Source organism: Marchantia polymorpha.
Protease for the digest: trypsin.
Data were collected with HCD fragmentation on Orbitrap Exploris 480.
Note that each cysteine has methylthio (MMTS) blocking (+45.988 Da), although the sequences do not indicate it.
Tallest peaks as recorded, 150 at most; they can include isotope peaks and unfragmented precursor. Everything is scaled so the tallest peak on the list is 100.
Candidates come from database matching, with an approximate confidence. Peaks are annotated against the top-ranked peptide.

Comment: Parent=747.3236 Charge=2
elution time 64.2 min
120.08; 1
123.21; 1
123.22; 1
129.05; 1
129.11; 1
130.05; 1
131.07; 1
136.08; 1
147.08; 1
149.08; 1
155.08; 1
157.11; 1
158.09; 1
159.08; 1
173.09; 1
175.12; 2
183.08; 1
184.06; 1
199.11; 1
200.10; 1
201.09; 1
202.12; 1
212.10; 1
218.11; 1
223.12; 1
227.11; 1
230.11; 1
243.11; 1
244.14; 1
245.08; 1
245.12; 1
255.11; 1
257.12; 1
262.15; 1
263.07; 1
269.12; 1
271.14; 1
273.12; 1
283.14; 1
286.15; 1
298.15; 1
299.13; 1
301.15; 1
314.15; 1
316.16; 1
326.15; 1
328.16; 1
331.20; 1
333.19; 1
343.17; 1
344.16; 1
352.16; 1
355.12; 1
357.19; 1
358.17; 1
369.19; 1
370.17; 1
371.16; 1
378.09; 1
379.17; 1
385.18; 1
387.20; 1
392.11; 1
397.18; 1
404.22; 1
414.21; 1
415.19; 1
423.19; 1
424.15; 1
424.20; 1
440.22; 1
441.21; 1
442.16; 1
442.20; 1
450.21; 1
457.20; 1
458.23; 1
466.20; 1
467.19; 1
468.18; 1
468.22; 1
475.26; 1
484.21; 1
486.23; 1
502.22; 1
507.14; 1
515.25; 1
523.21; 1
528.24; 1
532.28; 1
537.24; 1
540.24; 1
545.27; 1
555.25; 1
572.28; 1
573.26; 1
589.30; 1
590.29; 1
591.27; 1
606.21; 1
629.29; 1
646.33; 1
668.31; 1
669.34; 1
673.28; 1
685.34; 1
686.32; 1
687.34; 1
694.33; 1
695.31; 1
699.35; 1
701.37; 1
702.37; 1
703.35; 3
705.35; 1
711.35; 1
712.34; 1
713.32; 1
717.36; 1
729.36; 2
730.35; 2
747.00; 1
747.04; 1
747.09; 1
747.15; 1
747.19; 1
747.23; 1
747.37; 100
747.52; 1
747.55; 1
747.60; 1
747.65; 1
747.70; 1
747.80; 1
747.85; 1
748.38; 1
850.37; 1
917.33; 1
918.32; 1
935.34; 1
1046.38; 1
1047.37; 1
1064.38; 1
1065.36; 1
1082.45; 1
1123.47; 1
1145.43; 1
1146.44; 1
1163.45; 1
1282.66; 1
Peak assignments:
  147.08 y_1 +Q
  218.11 y_2 +A
  331.20 y_3 +I
  200.10 b_2 +QA
  257.12 b_3 +G
  673.28 b_7
  935.34 b_9 +M[Oxidation]D
  1064.38 b_10 +E
  1163.45 b_11 +V
  130.05 y_1-NH3
  201.09 y_2-NH3
  183.08 b_2-NH3
  355.12 b_4-NH3
  442.16 b_5-NH3
  540.24 b_6-H2O
  917.33 b_9-H2O
  918.32 b_9-NH3
  1046.38 b_10-H2O
  1145.43 b_11-H2O
  1047.37 b_10-H2O M+1
  1146.44 b_11-H2O M+1
Matches:
1. QAGDSVDM[Oxidation]DEVIAQ: fair
Observed mass: 1492.633 Da